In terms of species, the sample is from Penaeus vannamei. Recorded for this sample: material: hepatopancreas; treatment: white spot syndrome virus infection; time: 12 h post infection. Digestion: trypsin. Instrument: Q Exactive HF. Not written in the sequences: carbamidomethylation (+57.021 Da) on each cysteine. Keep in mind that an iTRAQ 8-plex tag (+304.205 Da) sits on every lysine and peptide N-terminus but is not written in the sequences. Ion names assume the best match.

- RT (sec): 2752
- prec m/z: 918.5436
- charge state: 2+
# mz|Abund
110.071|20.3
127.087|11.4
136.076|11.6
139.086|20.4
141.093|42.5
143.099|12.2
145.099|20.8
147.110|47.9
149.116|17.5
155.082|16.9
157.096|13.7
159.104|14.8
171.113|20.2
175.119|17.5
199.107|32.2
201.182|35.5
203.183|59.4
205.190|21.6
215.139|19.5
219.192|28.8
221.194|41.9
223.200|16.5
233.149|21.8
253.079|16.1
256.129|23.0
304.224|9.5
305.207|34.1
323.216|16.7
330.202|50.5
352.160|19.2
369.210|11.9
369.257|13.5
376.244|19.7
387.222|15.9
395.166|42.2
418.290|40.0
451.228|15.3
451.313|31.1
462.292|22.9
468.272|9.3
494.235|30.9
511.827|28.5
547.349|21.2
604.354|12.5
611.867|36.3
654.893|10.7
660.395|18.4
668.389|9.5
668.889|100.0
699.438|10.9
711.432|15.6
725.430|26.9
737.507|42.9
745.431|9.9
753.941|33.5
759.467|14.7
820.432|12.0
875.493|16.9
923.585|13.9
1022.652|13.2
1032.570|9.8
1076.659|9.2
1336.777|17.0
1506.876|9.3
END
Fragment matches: 233.15 (y2 +TL) | 330.20 (y3 +P) | 387.22 (y4 +G) | 737.51 (b1 +K) | 923.59 (b2 +W) | 1022.65 (b3 +V) | 611.87 (b5^2 +AE) | 1336.78 (b6 +N) | 668.89 (b6^2) | 725.43 (b7^2 +L) | 1506.88 (b8 +G) | 753.94 (b8^2) | 215.14 (y2-18) | 369.21 (y4-18) | 1076.66 (b4-17) | 745.43 (b8-17^2) | 256.13 (int GPT)
Peptide: KWVAENLGPTL (very high)
Calculated mass: 1835.0766 Da
Share of listed intensity explained: 31%
Cleavages seen: 8 of 10
Cleavage: one end was not made by the enzyme